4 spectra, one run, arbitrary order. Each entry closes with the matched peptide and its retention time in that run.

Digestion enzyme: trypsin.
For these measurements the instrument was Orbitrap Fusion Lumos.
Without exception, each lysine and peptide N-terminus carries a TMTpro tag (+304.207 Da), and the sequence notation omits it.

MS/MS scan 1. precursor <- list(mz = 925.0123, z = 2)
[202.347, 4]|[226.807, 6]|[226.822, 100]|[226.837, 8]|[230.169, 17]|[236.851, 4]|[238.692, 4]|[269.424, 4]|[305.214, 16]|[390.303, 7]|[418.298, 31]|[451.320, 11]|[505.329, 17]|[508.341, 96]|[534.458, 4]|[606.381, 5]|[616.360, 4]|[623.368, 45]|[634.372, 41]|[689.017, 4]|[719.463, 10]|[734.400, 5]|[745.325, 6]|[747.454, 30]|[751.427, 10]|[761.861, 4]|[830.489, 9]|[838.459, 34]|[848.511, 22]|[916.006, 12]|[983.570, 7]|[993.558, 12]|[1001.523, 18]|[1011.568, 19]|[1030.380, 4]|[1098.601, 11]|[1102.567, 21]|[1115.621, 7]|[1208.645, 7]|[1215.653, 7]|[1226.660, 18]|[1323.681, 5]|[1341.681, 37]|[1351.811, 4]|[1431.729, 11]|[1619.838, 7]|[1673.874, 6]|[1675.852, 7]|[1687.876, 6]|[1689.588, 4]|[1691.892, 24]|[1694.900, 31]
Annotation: [(451.32, "y(1)"), (508.34, "y(2)"), (623.37, "y(3)"), (751.43, "y(4)"), (838.46, "y(5)"), (1001.52, "y(6)"), (1102.57, "y(7)"), (1215.65, "y(8)"), (1431.73, "y(10)"), (418.30, "b(1)"), (505.33, "b(2)"), (634.37, "b(3)"), (747.45, "b(4)"), (848.51, "b(5)"), (1011.57, "b(6)"), (1098.60, "b(7)"), (1226.66, "b(8)"), (1341.68, "b(9)"), (734.40, "y(4)-NH3"), (616.36, "b(3)-H2O"), (830.49, "b(5)-H2O"), (993.56, "b(6)-H2O"), (1208.65, "b(8)-H2O"), (1323.68, "b(9)-H2O"), (390.30, "a(1)"), (606.38, "a(3)"), (719.46, "a(4)"), (983.57, "a(6)"), (916.01, "precursor-H2O^2+"), (305.21, "tag ion")]
ID: LSEITYSQN[Deamidated]GK, probability 0.99
Recorded at 61.0 min

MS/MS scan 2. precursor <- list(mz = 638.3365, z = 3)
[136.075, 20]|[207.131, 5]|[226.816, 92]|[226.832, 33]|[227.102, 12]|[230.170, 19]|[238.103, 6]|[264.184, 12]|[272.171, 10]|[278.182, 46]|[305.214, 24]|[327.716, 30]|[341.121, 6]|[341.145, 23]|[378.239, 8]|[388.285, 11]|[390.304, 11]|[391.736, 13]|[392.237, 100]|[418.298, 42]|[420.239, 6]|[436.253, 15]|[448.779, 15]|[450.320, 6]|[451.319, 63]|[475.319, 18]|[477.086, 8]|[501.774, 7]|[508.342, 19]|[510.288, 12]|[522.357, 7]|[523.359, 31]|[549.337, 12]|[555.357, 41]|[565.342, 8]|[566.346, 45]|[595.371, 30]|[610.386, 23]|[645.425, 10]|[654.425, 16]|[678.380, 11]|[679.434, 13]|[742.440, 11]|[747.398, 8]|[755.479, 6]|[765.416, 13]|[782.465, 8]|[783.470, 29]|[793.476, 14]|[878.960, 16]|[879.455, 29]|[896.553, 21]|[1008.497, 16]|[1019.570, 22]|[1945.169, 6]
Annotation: [(451.32, "y(1)"), (508.34, "y(2)"), (595.37, "y(3)"), (742.44, "y(4)"), (436.25, "b(1)"), (549.34, "b(2)"), (678.38, "b(3)"), (765.42, "b(4)"), (879.46, "b(5)"), (1008.50, "b(6)"), (747.40, "b(4)-H2O"), (136.08, "Imm-Y"), (305.21, "tag ion")]
ID: MLQ[Deamidated]SNEYFSGK, probability 0.99
Recorded at 69.8 min

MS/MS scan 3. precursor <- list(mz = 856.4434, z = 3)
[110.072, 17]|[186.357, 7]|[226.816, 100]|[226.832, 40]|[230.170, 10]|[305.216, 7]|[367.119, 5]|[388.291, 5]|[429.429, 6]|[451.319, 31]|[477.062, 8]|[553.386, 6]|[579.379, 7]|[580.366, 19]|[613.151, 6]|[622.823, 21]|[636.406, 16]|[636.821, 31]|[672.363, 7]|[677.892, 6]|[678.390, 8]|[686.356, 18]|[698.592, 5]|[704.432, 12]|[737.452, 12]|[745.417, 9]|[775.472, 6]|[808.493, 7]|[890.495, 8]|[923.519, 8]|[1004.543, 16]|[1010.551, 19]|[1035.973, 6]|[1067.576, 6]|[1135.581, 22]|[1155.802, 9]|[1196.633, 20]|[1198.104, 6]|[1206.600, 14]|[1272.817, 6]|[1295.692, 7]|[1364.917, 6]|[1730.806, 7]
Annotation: [(451.32, "y(1)"), (579.38, "y(2)"), (636.41, "y(3)"), (737.45, "y(4)"), (808.49, "y(5)"), (923.52, "y(6)"), (1010.55, "y(7)"), (1196.63, "y(8)"), (1295.69, "y(9)"), (704.43, "b(4)"), (775.47, "b(5)"), (890.50, "b(6)"), (1004.54, "b(7)"), (1135.58, "b(8)"), (636.82, "b(9)^2+"), (686.36, "b(10)^2+"), (110.07, "Imm-H"), (305.22, "tag ion")]
ID: LGTQAN[Deamidated]NMHVWSDATGQK, probability 0.95
Recorded at 63.5 min

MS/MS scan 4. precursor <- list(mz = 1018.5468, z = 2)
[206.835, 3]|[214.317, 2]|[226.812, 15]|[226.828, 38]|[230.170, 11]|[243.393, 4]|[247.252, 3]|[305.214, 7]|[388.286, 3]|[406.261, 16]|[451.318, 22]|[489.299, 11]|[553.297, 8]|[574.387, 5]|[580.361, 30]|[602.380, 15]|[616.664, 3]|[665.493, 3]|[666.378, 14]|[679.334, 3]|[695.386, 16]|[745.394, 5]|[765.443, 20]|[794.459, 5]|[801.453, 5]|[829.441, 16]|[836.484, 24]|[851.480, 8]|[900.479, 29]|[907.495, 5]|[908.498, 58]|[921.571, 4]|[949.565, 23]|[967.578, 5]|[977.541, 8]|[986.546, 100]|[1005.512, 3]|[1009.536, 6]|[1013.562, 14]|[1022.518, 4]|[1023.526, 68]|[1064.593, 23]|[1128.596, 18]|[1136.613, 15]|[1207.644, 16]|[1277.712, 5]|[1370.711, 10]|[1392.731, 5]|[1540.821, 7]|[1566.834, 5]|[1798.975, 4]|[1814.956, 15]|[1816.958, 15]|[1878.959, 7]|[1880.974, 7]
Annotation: [(451.32, "y(1)"), (580.36, "y(2)"), (695.39, "y(3)"), (794.46, "y(4)"), (851.48, "y(5)"), (908.50, "y(6)"), (1023.53, "y(7)"), (1136.61, "y(8)"), (1207.64, "y(9)"), (1370.71, "y(10)"), (406.26, "b(1)"), (553.30, "b(2)"), (666.38, "b(3)"), (829.44, "b(4)"), (900.48, "b(5)"), (1013.56, "b(6)"), (1128.60, "b(7)"), (1005.51, "y(7)-H2O"), (1566.83, "y(12)-CH4SO"), (489.30, "b(2)-CH4SO"), (602.38, "b(3)-CH4SO"), (765.44, "b(4)-CH4SO"), (836.48, "b(5)-CH4SO"), (949.57, "b(6)-CH4SO"), (1064.59, "b(7)-CH4SO"), (1392.73, "b(11)-CH4SO"), (801.45, "a(4)"), (986.55, "precursor-CH4SO^2+"), (1009.54, "precursor-H2O^2+"), (305.21, "tag ion")]
ID: TM[Oxidation]LYAIN[Deamidated]GGVDEK, probability 0.99
Recorded at 64.0 min